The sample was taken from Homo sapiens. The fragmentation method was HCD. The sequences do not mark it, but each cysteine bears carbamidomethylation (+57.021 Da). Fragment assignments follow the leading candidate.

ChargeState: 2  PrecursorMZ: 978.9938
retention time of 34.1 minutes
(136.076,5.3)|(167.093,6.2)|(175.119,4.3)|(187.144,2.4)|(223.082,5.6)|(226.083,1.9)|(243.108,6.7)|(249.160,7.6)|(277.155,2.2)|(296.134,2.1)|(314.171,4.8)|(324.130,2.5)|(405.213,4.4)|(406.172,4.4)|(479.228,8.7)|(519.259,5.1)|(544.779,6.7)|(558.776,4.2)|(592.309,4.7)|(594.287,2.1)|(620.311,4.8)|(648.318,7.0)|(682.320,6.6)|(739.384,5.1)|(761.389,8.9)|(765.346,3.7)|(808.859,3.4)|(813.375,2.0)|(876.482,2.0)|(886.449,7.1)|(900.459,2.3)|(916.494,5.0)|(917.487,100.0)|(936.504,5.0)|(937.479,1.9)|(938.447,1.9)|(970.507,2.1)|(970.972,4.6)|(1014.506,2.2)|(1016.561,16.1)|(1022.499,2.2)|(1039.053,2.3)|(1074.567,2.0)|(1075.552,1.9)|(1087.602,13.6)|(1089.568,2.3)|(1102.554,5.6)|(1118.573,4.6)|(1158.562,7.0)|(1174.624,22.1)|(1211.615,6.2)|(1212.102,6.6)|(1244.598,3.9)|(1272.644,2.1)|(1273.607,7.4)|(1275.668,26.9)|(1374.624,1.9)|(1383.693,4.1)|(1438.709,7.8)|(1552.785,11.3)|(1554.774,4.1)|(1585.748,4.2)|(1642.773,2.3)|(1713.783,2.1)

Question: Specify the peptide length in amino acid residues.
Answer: It has 17 residues.

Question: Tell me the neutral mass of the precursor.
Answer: (m/z − 1.00728) × 2 = 1955.973 Da.

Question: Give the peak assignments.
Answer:
| m/z | ion |
|---|---|
| 136.08 | imm Y |
| 175.12 | y1 |
| 243.11 | internal-QN |
| 249.16 | a2 |
| 277.16 | b2 |
| 405.21 | b3 |
| 406.17 | internal-QNY |
| 519.26 | b4 |
| 682.32 | b5 |
| 765.35 | b6-H2O |
| 900.46 | y8-NH3 |
| 917.49 | y8 |
| 1016.56 | y9 |
| 1022.50 | b9-H2O |
| 1087.60 | y10 |
| 1174.62 | y11 |
| 1275.67 | y12 |
| 1552.79 | y14 |

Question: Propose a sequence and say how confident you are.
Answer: YIQNYTSAVPGTCLTIR 0.99